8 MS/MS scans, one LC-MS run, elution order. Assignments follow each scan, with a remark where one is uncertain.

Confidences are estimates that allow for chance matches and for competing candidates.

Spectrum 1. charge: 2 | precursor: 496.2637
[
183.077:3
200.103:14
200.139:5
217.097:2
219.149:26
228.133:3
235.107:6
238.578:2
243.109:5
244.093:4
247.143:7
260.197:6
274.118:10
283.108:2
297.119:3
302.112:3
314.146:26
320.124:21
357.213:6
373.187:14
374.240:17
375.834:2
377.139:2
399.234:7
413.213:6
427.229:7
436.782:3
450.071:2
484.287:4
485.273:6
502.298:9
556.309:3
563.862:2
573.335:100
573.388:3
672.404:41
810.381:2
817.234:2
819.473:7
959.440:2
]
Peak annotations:
260.197: y2
374.240: y3
502.298: y4
573.335: y5
672.404: y6
819.473: y7
320.124: b3
357.213: y3-NH3
484.287: y4-H2O
485.273: y4-NH3
556.309: y5-NH3
302.112: b3-H2O
200.103: internal-AQ
200.139: internal-NI-CO
219.149: internal-FV-CO
228.133: internal-NI
243.109: internal-QN
247.143: internal-FV
314.146: internal-AQN
413.213: internal-VAQN
427.229: internal-AQNI
Proposed peptide: GDFVAQNIK (confidence 0.99)
PTMs: none
Explained intensity: 82%
Bonds covered: 6 of 8
Protein: Sulfur oxidation protein SoxB (soxB, Q8KDM5)
Order not fixed by the main ion series: G1-D2, I8-K9

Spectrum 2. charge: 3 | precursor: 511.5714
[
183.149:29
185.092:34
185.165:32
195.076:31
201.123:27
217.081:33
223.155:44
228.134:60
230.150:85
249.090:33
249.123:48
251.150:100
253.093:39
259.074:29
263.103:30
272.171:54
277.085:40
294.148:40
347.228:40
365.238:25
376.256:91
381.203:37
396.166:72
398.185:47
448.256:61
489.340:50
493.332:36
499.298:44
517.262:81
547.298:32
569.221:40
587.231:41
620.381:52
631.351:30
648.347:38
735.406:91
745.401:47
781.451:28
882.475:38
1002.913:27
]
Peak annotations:
376.256: y3
489.340: y4
620.381: y5
735.406: y6
882.475: y7
277.085: b2
259.074: b2-H2O
587.231: b6-CH4SO
249.090: a2
Proposed peptide: M(ox)ETDGTFDMITKK (confidence 0.99)
PTMs: oxidation on M1
Explained intensity: 25%
Bonds covered: 6 of 12
Protein: Small ribosomal subunit protein uS2 (rpsB, Q8KBK6)
Order not fixed by the main ion series: M1-E2, T3-T6, T11-K13

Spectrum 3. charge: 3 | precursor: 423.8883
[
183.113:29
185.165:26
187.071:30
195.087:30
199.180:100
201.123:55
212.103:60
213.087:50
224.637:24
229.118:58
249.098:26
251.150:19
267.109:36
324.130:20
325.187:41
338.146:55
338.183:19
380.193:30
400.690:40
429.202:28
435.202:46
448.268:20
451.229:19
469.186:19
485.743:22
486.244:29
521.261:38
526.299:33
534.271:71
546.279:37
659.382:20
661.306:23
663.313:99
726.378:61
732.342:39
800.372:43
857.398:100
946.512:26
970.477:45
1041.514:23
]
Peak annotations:
526.299: y4
726.378: y6
199.180: a2
Proposed peptide: LIDAMAEHIEK (confidence 0.60); or something unlisted (confidence 0.40)

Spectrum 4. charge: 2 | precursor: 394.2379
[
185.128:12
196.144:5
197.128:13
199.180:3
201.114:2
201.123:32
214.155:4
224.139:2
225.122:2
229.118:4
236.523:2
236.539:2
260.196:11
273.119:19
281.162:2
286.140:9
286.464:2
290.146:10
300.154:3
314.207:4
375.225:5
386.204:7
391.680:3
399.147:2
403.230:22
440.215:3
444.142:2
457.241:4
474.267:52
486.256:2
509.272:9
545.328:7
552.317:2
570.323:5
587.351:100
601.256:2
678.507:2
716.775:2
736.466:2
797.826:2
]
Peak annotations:
290.146: y2
403.230: y3
474.267: y4
587.351: y5
201.123: b2
314.207: b3
273.119: y2-NH3
386.204: y3-NH3
457.241: y4-NH3
570.323: y5-NH3
185.128: internal-LA
229.118: internal-ID
300.154: internal-AID
Proposed peptide: SILAIDR (confidence 0.99)
PTMs: none
Explained intensity: 72%
Bonds covered: 4 of 6
Protein: Lycopene cyclase (CT0456, Q8KF75)
Order not fixed by the main ion series: S1-I2, D6-R7

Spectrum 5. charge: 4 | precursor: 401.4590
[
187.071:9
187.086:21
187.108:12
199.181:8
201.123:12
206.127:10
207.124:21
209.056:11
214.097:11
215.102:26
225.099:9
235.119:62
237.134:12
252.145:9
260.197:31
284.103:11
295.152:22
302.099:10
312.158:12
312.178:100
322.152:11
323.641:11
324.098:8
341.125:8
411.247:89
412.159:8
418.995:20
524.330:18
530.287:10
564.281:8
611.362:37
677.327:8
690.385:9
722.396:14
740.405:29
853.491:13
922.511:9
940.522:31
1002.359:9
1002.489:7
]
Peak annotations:
312.178: y2
411.247: y3
206.127: y3++
524.330: y4
611.362: y5
740.405: y6
853.491: y7
940.522: y8
295.152: y2-NH3
722.396: y6-H2O
922.511: y8-H2O
530.287: y9-H2O++
284.103: b2-NH3
341.125: b3-NH3
412.159: b4-NH3
323.641: b6-NH3++
201.123: internal-SI
207.124: internal-PH-CO
225.099: internal-HS
235.119: internal-PH
237.134: internal-VH
322.152: internal-PHS
564.281: internal-PHSIE
Proposed peptide: WNGAPHSIESLVHR (confidence 0.99)
PTMs: none
Explained intensity: 72%
Bonds covered: 7 of 13
Protein: Elongation factor P (efp, Q8KG11)
Order not fixed by the main ion series: W1-H6, H13-R14

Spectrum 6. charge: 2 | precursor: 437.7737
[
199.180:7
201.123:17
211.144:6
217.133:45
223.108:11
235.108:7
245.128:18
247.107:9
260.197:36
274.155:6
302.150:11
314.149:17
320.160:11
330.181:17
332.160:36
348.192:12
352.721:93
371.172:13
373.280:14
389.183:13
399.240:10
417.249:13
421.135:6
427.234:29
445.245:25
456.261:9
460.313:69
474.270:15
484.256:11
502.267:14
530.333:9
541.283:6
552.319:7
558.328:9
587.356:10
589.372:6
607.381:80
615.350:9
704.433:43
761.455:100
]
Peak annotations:
260.197: y2
373.280: y3
460.313: y4
607.381: y5
704.433: y6
352.721: y6++
761.455: y7
502.267: b5
615.350: b6
589.372: y5-H2O
484.256: b5-H2O
474.270: a5
587.356: a6
201.123: internal-SL
217.133: internal-PF-CO
235.108: internal-FS
245.128: internal-PF
302.150: internal-GPF
314.149: internal-PFS-H2O
330.181: internal-FSL-H2O
332.160: internal-PFS
348.192: internal-FSL
389.183: internal-GPFS
445.245: internal-PFSL
558.328: internal-PFSLL
Proposed peptide: LGPFSLLK (confidence 0.99)
PTMs: none
Explained intensity: 83%
Bonds covered: 6 of 7
Protein: Sulfide dehydrogenase, flavoprotein subunit, putative (CT1025, Q8KDM1)
Order not fixed by the main ion series: L7-K8

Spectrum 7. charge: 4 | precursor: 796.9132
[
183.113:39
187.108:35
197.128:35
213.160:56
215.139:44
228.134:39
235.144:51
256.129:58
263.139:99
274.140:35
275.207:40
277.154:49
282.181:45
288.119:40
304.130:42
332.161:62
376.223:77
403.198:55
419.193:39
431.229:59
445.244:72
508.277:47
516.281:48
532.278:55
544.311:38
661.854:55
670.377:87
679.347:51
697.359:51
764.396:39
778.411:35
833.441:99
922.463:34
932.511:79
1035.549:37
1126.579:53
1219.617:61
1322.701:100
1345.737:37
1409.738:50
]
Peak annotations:
275.207: y2
1126.579: y9
1322.701: y11
661.854: y11++
1409.738: y12
670.377: b6
833.441: b7
932.511: b8
1219.617: b11
187.108: y3-NH3++
1345.737: y12-CH4SO
277.154: b5-H2O++
508.277: b9-H2O++
228.134: internal-VAG
288.119: internal-TAD
332.161: internal-AM(ox)L
431.229: internal-PVYA
Proposed peptide: DLKDVVYVTADVAGVTESPVYAM(ox)LELDKK (confidence 0.90)
PTMs: oxidation on M23
Explained intensity: 47%
Bonds covered: 8 of 28
Protein: AcrB/AcrD/AcrF family protein (CT2047, Q8KAV4)
Order not fixed by the main ion series: D1-V6, T9-D11, V12-E17, P19-V20, Y21-D27

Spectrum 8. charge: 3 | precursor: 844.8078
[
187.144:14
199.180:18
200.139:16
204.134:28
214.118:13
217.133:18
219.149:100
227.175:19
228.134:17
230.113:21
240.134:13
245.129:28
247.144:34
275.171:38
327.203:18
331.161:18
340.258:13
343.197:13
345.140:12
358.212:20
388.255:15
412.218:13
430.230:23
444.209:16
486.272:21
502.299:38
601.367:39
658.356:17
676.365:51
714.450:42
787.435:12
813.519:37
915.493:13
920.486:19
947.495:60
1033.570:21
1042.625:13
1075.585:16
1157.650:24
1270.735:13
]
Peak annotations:
204.134: y2
275.171: y3
388.255: y4
502.299: y5
601.367: y6
714.450: y7
813.519: y8
1042.625: y10
1157.650: y11
1270.735: y12
247.144: b2
676.365: b6
920.486: b8
1033.570: b9
658.356: b6-H2O
219.149: a2
200.139: internal-QV-CO
214.118: internal-VN
217.133: internal-PF-CO
228.134: internal-QV
230.113: internal-QT
245.129: internal-PF
327.203: internal-IVN
331.161: internal-SDK
343.197: internal-DKV
345.140: internal-DTQ
358.212: internal-PFL
430.230: internal-VSDK
444.209: internal-DTQV
486.272: internal-PFLQ
Proposed peptide: FVSDKVPFLQTLDTQVIVNIAGK (confidence 0.99)
PTMs: none
Explained intensity: 80%
Bonds covered: 14 of 22
Protein: Dihydroorotate dehydrogenase (pyrDI, Q8KC29)
Order not fixed by the main ion series: F1-V2, S3-V6, P7-F8, Q10-T11, T14-Q15, G22-K23

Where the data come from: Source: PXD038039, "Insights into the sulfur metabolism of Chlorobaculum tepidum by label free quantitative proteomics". The analysed material came from Chlorobaculum tepidum TLS. Recorded for this sample: material: whole cell lysate; time: 40 hours post incubation. Digestion protease: trypsin. Precursor fragmentation: HCD.